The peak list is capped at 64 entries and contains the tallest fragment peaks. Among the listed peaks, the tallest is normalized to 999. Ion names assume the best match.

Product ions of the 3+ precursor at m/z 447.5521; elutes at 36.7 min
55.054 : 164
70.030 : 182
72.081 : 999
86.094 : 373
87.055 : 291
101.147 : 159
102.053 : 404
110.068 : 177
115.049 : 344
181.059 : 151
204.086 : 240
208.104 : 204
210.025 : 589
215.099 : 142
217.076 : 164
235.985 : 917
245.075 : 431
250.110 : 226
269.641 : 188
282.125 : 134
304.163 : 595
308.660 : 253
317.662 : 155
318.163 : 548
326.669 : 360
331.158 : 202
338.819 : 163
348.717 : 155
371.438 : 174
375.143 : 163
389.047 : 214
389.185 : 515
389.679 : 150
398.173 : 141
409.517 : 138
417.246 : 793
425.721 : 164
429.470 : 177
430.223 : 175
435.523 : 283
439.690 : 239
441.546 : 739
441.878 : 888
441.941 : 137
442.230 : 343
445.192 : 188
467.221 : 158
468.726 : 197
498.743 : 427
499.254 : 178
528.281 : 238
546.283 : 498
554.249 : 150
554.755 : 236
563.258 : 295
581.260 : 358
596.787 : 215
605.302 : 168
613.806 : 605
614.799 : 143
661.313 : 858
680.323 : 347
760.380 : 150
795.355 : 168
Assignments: {"72.081": "Imm-V", "86.094": "Imm-L/I", "87.055": "a2", "102.053": "Imm-E", "110.068": "Imm-H", "115.049": "b2", "215.099": "VD internal", "245.075": "DE internal", "282.125": "b6-H2O++", "304.163": "y2", "331.158": "y5++", "389.185": "b8-H2O++", "417.246": "y3", "430.223": "y7++", "441.546": "precursor-H2O+++", "441.878": "precursor-NH3+++", "467.221": "TEHV internal", "528.281": "y4-H2O", "546.283": "y4", "554.755": "y9-NH3++", "563.258": "b6-H2O", "581.260": "b6", "605.302": "y10-NH3++", "613.806": "y10++", "661.313": "y5", "680.323": "b7", "760.380": "y6", "795.355": "b8"}
Putative IDs:
#1 GGTEHVVDELER (99%)
Elemental formula: C55H89N17O22; Calculated monoisotopic mass: 1339.6368 Da; Precursor error: -1.7 ppm; Intensity explained: 57%; Bond coverage: 7 of 11; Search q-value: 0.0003; Precursor neutral mass: 1339.634 Da; Order taken from the database: T3-H5, E11-R12

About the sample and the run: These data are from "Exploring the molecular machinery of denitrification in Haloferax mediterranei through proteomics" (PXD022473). The origin of the sample is Haloferax mediterranei ATCC 33500. Recorded for this sample: strain: R-4 (ATCC 33500); material: membrane fraction (detergent micelles); genotype: wild type; treatment: anaerobic with 50 mM nitrate (denitrifying); time: 6 days anaerobic incubation; medium: 20% salt water with 0.5% yeast extract; extract: Triton X-100 solubilised membrane proteins; method: reversed-phase peptide LC, positive ESI QTOF, Auto MS/MS. Digestion was done with trypsin. The method of fragmentation was CID.